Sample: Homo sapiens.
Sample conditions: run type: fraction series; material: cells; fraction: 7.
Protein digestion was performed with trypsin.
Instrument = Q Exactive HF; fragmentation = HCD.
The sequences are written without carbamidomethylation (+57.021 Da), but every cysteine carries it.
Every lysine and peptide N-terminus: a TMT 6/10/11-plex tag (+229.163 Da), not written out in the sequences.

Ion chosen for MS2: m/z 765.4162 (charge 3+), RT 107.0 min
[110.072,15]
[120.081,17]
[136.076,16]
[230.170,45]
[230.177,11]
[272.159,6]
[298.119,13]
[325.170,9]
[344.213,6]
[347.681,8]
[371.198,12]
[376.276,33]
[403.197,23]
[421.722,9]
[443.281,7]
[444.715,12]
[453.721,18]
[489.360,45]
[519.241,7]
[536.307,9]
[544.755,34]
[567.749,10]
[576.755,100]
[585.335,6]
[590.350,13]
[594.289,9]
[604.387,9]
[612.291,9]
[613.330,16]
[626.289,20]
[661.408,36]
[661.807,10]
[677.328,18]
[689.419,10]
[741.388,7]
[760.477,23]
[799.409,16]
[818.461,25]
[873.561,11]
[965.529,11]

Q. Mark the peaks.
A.
m/z 376.276: y1 +K
m/z 489.360: y2 +L
m/z 604.387: y3 +D
m/z 661.408: y4 +G
m/z 760.477: y5 +V
m/z 873.561: y6 +L
m/z 677.328: b3 +M(ox)YH
m/z 403.197: b4²⁺ +Q
m/z 453.721: b5²⁺ +T
m/z 519.241: b6²⁺ +M
m/z 576.755: b7²⁺ +D
m/z 626.289: b8²⁺ +V
m/z 661.807: b9²⁺ +A
m/z 613.330: b3-CH4SO
m/z 741.388: b4-CH4SO
m/z 444.715: b5-H2O²⁺
m/z 567.749: b7-H2O²⁺
m/z 110.072: H immonium
m/z 136.076: Y immonium
m/z 230.170: whole tag

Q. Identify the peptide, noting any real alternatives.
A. M(ox)YHQTMDVAVLVGDLK
P(correct): 99%

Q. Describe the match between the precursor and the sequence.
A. The m/z calculates to 765.4145, so the error is +2.2 ppm.

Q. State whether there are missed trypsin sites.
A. No site was missed.

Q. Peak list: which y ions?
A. y1, y2, y3, y4, y5 and y6.

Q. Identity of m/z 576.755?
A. The signal at m/z 576.755 corresponds to b7²⁺, namely the first 7 residues (MYHQTMD), charge 2+.